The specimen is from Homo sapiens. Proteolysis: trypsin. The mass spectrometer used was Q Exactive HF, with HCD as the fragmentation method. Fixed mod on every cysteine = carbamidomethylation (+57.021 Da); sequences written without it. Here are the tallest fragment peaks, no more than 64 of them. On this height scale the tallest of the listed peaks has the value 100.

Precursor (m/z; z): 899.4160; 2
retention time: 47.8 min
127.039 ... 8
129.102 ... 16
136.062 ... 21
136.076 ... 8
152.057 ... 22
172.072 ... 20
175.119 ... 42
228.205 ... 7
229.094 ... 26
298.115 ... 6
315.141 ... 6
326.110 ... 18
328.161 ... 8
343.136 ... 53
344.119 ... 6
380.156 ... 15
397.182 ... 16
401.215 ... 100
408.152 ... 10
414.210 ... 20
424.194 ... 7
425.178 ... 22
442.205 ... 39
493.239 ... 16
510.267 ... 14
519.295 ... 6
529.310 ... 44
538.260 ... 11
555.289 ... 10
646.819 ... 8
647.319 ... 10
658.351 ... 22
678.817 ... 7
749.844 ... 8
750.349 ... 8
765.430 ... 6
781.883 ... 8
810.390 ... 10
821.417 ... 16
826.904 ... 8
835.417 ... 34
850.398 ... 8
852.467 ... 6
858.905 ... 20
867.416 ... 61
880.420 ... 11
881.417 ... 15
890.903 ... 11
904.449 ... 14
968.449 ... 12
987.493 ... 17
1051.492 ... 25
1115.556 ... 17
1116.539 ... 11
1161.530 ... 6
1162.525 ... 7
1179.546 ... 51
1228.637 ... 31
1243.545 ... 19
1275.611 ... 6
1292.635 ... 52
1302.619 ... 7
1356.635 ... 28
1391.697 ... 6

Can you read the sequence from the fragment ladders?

The precursor at m/z 899.4160 with charge 2+ has a neutral mass of 1796.817 Da.

y fragments, read from the C-terminus, starting with one water and one proton (19.018):
y1 175.119: +156.101 = R
y3 401.215: +226.096 = perhaps E + P (order unknown)
y4 529.310: +128.095 = K
y5 658.351: +129.041 = E
y6 821.417: +163.066 = Y
y7 968.449: +147.032 = M(+15.99)
y9 1243.545: +275.096 = perhaps M(+15.99) + Q (order unknown)
y10 1356.635: +113.090 = L/I
Last y ion to MH+: 441.19 = a gap, left open

From the N-terminus, the b series, with one proton (1.007) as its origin:
b2 172.072: +171.065 = perhaps G + N (order unknown)
b3 229.094: +57.022 = G
b4 343.136: +114.042 = N
b5 442.205: +99.069 = V
b6 555.289: +113.084 = L/I

That gives {171.065}GNVL{275.096}M(ox)YEK{226.096}R; these steps do not settle the rest. Each L may be isoleucine.

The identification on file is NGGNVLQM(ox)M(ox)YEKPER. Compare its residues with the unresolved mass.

171.065 Da is NG, whose residues add up to 171.064.
275.096 Da is QM(ox), whose residues add up to 275.094.
226.096 Da is PE, whose residues add up to 226.095.
The peptide's calculated mass is 1796.819 Da.

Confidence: 99%
Interpreted peaks:
136.076: Imm-Y
172.072: b(2)
175.119: y(1)
229.094: b(3)
315.141: a(4)
326.110: b(4)-NH3
328.161: int(GGNV)
343.136: b(4)
401.215: y(3)
414.210: a(5)
424.194: b(5)-H2O
425.178: b(5)-NH3
442.205: b(5)
529.310: y(4)
538.260: b(6)-NH3
555.289: b(6)
646.819: y(10)-CH4SO++
647.319: y(10)-CH4SO++ iso1
658.351: y(5)
678.817: y(10)++
821.417: y(6)
867.416: parent-CH4SO++
890.903: parent-NH3++
904.449: y(7)-CH4SO
968.449: y(7)
1051.492: y(8)-CH4SO
1179.546: y(9)-CH4SO
1243.545: y(9)
1292.635: y(10)-CH4SO
1356.635: y(10)
1391.697: y(11)-CH4SO